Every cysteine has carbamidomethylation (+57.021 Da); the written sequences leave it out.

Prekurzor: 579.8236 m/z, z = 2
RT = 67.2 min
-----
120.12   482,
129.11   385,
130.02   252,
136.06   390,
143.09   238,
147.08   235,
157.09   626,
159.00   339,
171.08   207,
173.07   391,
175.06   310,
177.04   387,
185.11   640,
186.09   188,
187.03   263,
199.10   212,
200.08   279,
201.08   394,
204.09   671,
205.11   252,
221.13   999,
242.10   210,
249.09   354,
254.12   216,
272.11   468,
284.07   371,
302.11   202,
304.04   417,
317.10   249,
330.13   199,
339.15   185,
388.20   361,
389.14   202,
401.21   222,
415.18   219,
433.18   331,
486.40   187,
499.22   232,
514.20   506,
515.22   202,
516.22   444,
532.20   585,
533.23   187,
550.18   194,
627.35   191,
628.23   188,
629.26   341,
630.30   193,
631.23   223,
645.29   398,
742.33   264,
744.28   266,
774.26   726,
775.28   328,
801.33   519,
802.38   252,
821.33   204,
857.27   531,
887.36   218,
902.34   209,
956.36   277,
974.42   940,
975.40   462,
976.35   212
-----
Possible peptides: {"ALSIELLDER": 0.99}
Elemental formula: C50H87N13O18 | Calculated monoisotopic mass: 1157.6292 Da | Precursor error: +3.0 ppm | Share of listed intensity explained: 33% | Bonds covered: 7 of 9 | Precursor neutral mass: 1157.633 Da | Order taken from the database: A1-L2, L7-D8
Assignments: 175.06 y1 | 304.04 y2 | 532.20 y4 | 645.29 y5 | 774.26 y6 | 887.36 y7 | 974.42 y8 | 185.11 b2 | 272.11 b3 | 514.20 b5 | 627.35 b6 | 254.12 b3-H2O | 157.09 a2 | 533.23 y4 iso1 | 775.28 y6 iso1 | 975.40 y8 iso1

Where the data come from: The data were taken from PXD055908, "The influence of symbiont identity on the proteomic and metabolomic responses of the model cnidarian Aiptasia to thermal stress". The sample was prepared from Exaiptasia diaphana. Digest: trypsin. Note that the data were acquired on Orbitrap Fusion Lumos with HCD fragmentation. Expect fragment mass errors of up to 0.5 m/z.